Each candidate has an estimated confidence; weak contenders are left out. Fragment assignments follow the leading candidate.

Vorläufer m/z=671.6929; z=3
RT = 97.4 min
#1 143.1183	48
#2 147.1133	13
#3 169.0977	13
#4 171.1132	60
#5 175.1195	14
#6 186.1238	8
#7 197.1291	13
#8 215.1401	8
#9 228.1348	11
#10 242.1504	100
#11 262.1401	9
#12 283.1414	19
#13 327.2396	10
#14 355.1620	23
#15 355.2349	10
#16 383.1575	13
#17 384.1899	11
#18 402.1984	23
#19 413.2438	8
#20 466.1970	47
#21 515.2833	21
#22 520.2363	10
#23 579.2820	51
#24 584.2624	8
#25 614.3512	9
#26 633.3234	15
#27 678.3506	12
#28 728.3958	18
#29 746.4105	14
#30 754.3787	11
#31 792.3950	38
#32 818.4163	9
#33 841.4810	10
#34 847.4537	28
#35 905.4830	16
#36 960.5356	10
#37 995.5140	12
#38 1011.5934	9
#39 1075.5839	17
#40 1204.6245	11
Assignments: y1+ = 147.1133, y2+ = 262.1401, y4+ = 466.1970, y5+ = 579.2820, y6+ = 678.3506, y7+ = 792.3950, y8+ = 905.4830, y10+ = 1075.5839, y11+ = 1204.6245, b2+ = 171.1132, b3+ = 242.1504, b4+ = 355.2349, b11+ = 995.5140, y4-CH4SO+ = 402.1984, y5-CH4SO+ = 515.2833, y6-CH4SO+ = 614.3512, y7-CH4SO+ = 728.3958, y8-CH4SO+ = 841.4810, a2+ = 143.1183, a4+ = 327.2396, internal PA = 169.0977, internal LN = 228.1348, internal PAN = 283.1414, internal PANT = 384.1899, internal EGLL = 413.2438
Candidates, best first:
* GIALPANTAEGLLNVIGM(+15.99)DK	0.99
Formula: C87H149N23O29S
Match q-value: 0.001
Protein: Adenosine deaminase (ADA, P00813)
Location: 35-54
Taxon: Homo sapiens

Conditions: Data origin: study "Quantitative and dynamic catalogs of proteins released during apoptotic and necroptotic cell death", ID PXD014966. Taxon: Homo sapiens. Sample conditions: time: 1 h; method: label-free. The digest was prepared with trypsin. MS/MS fragmentation: HCD.